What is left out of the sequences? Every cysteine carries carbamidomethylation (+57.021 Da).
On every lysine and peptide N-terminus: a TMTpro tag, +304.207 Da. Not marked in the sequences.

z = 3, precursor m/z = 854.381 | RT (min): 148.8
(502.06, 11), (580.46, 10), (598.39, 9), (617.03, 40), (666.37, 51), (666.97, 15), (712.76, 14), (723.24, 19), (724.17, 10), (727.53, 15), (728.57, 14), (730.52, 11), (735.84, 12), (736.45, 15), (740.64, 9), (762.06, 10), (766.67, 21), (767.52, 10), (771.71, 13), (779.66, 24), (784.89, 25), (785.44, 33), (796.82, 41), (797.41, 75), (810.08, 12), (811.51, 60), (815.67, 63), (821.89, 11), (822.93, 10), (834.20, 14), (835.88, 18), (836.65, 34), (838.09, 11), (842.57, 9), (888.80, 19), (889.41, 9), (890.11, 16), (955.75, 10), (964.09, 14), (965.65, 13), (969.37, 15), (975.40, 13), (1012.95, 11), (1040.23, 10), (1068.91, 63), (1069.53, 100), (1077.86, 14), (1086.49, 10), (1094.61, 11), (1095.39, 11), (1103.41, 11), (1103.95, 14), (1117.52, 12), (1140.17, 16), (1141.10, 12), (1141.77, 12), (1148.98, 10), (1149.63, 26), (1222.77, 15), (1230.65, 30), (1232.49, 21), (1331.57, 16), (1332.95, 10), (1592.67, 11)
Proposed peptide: GFAFDCDDVNFTTDNLCFV
P(correct): 0.90
Mods: only the fixed ones; Share of listed intensity explained: 30%; Cleavages seen: 11 of 18; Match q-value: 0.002; Taxon: Mus musculus; Order taken from the database: G1-A3, C6-D7, T12-L16
Assigned peaks: y8 = 969.37, y10 = 1230.65, b3 = 580.46, b4 = 727.53, b5 = 842.57, b7 = 1117.52, b8 = 1232.49, b8^2 = 617.03, b9 = 1331.57, b9^2 = 666.37, b10^2 = 723.24, b11 = 1592.67, b11^2 = 796.82, b16^2 = 1068.91, b17^2 = 1148.98, b18^2 = 1222.77, b17-H2O^2 = 1140.17

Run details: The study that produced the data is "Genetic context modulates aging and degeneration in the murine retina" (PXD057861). The sample was taken from Mus musculus. Proteomics part of a multi-omics study of retinal aging across nine genetically diverse mouse strains (C57BL/6J, 129S1/SvImJ, NZO/HlLtJ, WSB/EiJ, CAST/EiJ, PWK/PhJ, NOD/ShiLtJ, A/J, BALB/cJ) at 4, 12 and 18+ months in both sexes. Retinal samples were randomized into TMTpro 16-plex multiplexes with a pooled carrier channel, so each run mixes strains and ages. Half retinas extracted in methanol:acetonitrile:water, protein pellets resolubilized, reduced, alkylated, trypsin digested, C18 cleaned, TMTpro 16-plex labelled with pooled carrier; nanoLC 180 min on Orbitrap Eclipse with FAIMS, SPS MS3 real-time search, positive mode. For digestion, trypsin was used. Spectra were recorded on Orbitrap Eclipse using CID fragmentation. Fragment m/z values are accurate only to about 0.5.